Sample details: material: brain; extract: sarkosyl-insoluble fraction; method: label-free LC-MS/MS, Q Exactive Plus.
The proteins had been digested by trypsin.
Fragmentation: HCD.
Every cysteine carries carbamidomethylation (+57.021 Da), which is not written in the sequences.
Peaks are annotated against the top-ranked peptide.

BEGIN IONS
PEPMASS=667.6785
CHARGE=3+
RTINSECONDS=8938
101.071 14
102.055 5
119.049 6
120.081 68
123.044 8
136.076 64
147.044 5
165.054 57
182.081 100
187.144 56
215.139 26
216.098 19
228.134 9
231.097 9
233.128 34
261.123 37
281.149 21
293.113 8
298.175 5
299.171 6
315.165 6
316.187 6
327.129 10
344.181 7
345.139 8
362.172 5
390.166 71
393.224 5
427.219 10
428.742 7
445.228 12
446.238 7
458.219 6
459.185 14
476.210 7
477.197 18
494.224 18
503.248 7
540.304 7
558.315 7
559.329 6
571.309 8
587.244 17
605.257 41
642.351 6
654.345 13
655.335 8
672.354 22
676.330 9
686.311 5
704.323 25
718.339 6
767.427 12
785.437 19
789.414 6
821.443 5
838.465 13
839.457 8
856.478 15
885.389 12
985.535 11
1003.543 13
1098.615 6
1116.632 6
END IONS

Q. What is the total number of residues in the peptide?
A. The peptide has 17 residues.

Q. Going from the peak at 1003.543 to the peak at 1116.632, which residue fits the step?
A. The residue mass of leucine or isoleucine (L/I) is 113.084, which matches the gap of 113.089.

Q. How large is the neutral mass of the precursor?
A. 2000.014 Da, which is the difference m/z − 1.00728 multiplied by 3.

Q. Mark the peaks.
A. {"182.08": "y1", "281.15": "y2", "885.39": "y7", "215.14": "b2", "316.19": "b3", "445.23": "b4", "558.32": "b5", "672.35": "b6", "785.44": "b7", "856.48": "b8", "1003.54": "b9", "1116.63": "b10", "298.18": "b3-H2O", "427.22": "b4-H2O", "540.30": "b5-H2O", "654.35": "b6-H2O", "655.34": "b6-NH3", "767.43": "b7-H2O", "838.47": "b8-H2O", "839.46": "b8-NH3", "985.54": "b9-H2O", "1098.62": "b10-H2O", "187.14": "a2", "216.10": "int(SQ)", "228.13": "int(IN)", "231.10": "int(TE)", "233.13": "int(PY-CO)", "261.12": "int(PY)", "293.11": "int(YE)", "299.17": "int(NIA)", "315.17": "int(SQV)", "327.13": "int(ESQ-H2O)", "344.18": "int(LTE)", "345.14": "int(ESQ)", "390.17": "int(PYE)", "446.24": "int(NIAF)", "477.20": "int(PYES)", "503.25": "int(LPYE)", "605.26": "int(PYESQ)", "704.32": "int(PYESQV)", "101.07": "imm. Q", "102.06": "imm. E", "120.08": "imm. F", "136.08": "imm. Y"}

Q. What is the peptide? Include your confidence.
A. TLTEINIAFLPYESQVY
Confidence: 99%
Could also be: nothing close

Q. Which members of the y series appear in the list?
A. y1, y2 and y7.